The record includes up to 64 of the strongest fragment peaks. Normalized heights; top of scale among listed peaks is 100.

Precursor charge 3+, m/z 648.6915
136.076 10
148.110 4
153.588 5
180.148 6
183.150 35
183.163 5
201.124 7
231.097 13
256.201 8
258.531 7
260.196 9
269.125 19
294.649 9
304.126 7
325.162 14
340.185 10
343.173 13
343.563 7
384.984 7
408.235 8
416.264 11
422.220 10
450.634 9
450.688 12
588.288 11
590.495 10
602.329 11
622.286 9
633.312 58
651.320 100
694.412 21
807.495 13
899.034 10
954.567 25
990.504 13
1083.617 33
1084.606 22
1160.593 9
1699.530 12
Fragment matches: y2 +LK = 260.196 | y6 = 694.412 | y7 +L = 807.495 | y8 +F = 954.567 | y9 +E = 1083.617 | b2 +[Carbamidomethyl]-ER = 343.173 | b5 +PPN = 651.320 | b8 +PIE = 990.504 | b2-H2O = 325.162 | b3-H2O = 422.220 | b5-H2O = 633.312 | int PIE = 340.185 | imm Y = 136.076
Hits:
1. [Carbamidomethyl]-ERPPNPIEFLASYLLK, possible, 40%
2. anything else, possible, 60%

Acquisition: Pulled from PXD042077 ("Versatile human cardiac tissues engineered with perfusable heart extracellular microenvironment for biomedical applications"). Organism(s): Sus scrofa domesticus. Conditions of this sample: material: decellularized heart extracellular matrix hydrogel. Cleaved with trypsin. The spectra come from Q Exactive HF, and fragmentation was by HCD.